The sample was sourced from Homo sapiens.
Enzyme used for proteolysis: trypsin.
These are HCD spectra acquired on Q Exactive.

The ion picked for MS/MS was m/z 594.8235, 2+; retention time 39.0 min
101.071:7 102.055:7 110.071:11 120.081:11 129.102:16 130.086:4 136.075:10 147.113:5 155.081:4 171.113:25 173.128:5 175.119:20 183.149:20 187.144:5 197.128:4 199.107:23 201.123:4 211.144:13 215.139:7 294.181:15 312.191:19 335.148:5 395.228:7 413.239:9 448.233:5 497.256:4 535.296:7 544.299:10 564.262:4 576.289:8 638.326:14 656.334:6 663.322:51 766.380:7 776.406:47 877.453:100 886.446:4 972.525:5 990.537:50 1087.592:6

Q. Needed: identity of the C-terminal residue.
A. R, that is, arginine.

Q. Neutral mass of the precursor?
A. By the relation M = (m/z − 1.00728) × 2, M is 1187.632 Da.

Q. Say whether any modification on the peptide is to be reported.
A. Yes, it carries carbamidomethylation on C9.

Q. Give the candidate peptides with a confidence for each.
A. TPLTLSQLC(+57.02)R
How sure: 99%
Alternatives: none in contention

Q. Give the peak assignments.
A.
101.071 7 Imm-Q
102.055 7 unassigned
110.071 11 unassigned
120.081 11 unassigned
129.102 16 unassigned
130.086 4 unassigned
136.075 10 unassigned
147.113 5 unassigned
155.081 4 unassigned
171.113 25 a2
173.128 5 int. LS-CO
175.119 20 y1
183.149 20 int. PL-CO
187.144 5 int. LT-CO
197.128 4 int. LT-H2O
199.107 23 b2
201.123 4 int. LS
211.144 13 int. PL
215.139 7 int. LT
294.181 15 b3-H2O
312.191 19 b3
335.148 5 y2
395.228 7 b4-H2O
413.239 9 b4
448.233 5 y3
497.256 4 unassigned
535.296 7 y9-H2O^2
544.299 10 y9^2
564.262 4 unassigned
576.289 8 y4
638.326 14 unassigned
656.334 6 unassigned
663.322 51 y5
766.380 7 unassigned
776.406 47 y6
877.453 100 y7
886.446 4 unassigned
972.525 5 y8-H2O
990.537 50 y8
1087.592 6 y9

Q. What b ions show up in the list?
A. b2, b3 and b4.